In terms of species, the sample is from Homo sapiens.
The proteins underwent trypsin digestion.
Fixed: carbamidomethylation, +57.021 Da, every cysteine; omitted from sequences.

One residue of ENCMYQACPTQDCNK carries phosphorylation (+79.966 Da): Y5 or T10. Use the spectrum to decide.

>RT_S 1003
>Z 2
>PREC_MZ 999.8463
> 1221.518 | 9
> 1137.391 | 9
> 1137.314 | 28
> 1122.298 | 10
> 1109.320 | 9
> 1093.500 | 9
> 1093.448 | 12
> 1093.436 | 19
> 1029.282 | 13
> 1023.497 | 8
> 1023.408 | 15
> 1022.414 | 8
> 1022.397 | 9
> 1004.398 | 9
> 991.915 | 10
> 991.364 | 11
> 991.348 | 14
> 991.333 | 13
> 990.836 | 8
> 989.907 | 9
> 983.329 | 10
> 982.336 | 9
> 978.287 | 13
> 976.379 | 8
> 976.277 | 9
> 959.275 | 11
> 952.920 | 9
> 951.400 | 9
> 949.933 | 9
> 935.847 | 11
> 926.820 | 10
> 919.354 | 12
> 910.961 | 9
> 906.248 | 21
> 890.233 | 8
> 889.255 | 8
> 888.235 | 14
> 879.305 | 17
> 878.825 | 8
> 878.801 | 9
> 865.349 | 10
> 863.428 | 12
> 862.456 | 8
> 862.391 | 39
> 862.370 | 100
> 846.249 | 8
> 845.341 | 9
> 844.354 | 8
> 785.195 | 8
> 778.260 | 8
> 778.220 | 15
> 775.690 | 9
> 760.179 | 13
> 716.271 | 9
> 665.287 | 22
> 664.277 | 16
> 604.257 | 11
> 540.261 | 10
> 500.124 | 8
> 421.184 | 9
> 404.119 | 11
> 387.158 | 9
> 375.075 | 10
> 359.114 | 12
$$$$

The modification must be on Y5, not on T10, to fit y7 at 862.370, b6 at 906.248 and b8 at 1137.314. The modification resides on Y5; written in full, ENCMY(ph)QACPTQDCNK.

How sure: high
Peak assignments: 862.370: y7 | 1137.314: b8 | 906.248: b6 | 1093.436: y9 | 888.235: b6-H2O | 991.333: precursor-NH3 2+ | 760.179: b5-H2O | 959.275: b7-H2O | 404.119: b3 | 845.341: y7-NH3 | 421.184: y3 | 1022.397: y8 | 1109.320: a8 | 844.354: y7-H2O | 990.836: precursor-H2O 2+